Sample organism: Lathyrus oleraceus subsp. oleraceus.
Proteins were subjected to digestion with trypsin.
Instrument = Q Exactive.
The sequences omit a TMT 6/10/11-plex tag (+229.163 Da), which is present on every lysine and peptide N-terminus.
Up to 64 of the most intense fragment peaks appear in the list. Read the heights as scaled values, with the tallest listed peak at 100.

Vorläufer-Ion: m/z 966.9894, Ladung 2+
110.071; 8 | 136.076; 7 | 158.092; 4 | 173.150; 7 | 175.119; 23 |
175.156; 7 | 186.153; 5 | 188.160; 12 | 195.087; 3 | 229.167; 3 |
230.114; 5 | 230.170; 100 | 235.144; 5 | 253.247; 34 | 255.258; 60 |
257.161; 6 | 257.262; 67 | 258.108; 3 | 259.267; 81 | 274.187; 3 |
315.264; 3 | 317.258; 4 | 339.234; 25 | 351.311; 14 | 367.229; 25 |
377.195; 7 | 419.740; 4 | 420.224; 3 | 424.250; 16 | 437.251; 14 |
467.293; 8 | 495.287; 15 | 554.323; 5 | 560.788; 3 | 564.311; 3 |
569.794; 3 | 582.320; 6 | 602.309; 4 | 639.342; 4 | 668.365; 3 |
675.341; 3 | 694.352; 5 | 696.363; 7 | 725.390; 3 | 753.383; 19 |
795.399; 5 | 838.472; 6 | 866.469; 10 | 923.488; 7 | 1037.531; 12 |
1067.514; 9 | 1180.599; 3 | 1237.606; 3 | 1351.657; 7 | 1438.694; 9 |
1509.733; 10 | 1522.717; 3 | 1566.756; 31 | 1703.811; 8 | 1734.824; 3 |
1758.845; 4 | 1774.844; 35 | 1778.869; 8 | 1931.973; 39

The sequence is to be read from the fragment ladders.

For the precursor at m/z 966.9894 in charge state 2+, the neutral mass is 1931.964 Da.

y ions, from the C-terminus, starting at water plus a proton (19.018):
y1 175.119: +156.101 = R
y2 274.187: +99.068 = V
y3 437.251: +163.064 = Y
y5 694.352: +257.101 = a gap consistent with A + W, or E + Q
y6 795.399: +101.047 = T
y 1067.514: +272.115 = a gap (residues unknown)
y 1180.599: +113.085 = L/I
y 1237.606: +57.007 = G
y 1351.657: +114.051 = a mass that would fit N, or G + G
y 1438.694: +87.037 = S
y 1509.733: +71.039 = A
y 1566.756: +57.023 = G
Whole peptide (MH+) minus the last y ion: 366.22 = H with the terminal +229.16

b series, read from the N-terminus, beginning at a proton (1.007):
b1 367.229: +366.222 = H with the terminal +229.16
b2 424.250: +57.021 = G
b3 495.287: +71.037 = A
b4 582.320: +87.033 = S
b5 639.342: +57.022 = G
b6 696.363: +57.021 = G
b7 753.383: +57.020 = G
b8 866.469: +113.086 = L/I
b9 923.488: +57.019 = G
b10 1037.531: +114.043 = N
b 1758.845: +721.314 = a gap (residues unknown)
Whole peptide (MH+, less water) minus the last b ion: 156.12 = R

The complement of y 795.399 lies 101.05 from b 1037.531: T

From these steps alone: HGASGGGLGNTT<gap 257.101>YVR. Each L may be isoleucine.

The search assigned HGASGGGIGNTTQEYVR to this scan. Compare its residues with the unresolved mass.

QE accounts for the 257.101 gap (calc. 257.101).
The whole peptide comes to 1931.965 Da, against 1931.964 measured.

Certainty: 99%
Interpreted peaks: 230.170 tag ion, 1566.756 y16, 367.229 b1, 339.234 a1, 175.119 y1, 753.383 b7, 424.250 b2, 495.287 b3, 437.251 y3, 1037.531 b10, 866.469 b8, 1509.733 y15, 1438.694 y14, 1067.514 y9, 110.071 imm(H), 467.293 a3, 696.363 b6, 1351.657 y13, 923.488 b9, 136.076 imm(Y), 838.472 a8, 582.320 b4, 257.161 y2-NH3, 694.352 y5, 795.399 y6, 554.323 a4, 639.342 b5, 1758.845 b16, 158.092 y1-NH3, 668.365 a6, 274.187 y2, 560.788 b11-H2O²⁺, 420.224 y3-NH3, 569.794 b11²⁺, 564.311 b4-H2O, 1180.599 y10, 675.341 b13-H2O²⁺, 725.390 a7, 1237.606 y11